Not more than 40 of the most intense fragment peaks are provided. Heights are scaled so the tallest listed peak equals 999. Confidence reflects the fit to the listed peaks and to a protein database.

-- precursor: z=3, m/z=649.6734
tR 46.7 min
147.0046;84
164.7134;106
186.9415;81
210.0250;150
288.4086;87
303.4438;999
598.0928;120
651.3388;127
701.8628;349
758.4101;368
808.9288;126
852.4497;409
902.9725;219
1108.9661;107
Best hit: AATSTITKETPRAGSWNR
Match probability: 0.90
Not ruled out: n/a
Calculated mass: 1945.9970 Da | Share of listed intensity explained: 48% | Bond coverage: 6 of 17 | From protein: Exosome complex component 10 homolog (Dvir\GJ23053, B4M173) | Species: Drosophila virilis | Measured neutral mass: 1945.998 Da
Peak assignments:
651.3388 y11++
701.8628 y12++
758.4101 y13++
808.9288 y14++
852.4497 y15++
902.9725 y16++

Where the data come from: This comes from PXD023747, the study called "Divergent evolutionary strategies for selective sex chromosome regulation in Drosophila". The sample under study is from Drosophila virilis. Sample conditions: treatment: FLAG-only control pull-down; extract: anti-FLAG affinity purification, on-bead tryptic digest. The proteins underwent trypsin digestion. Instrument and fragmentation method: Q Exactive HF, HCD.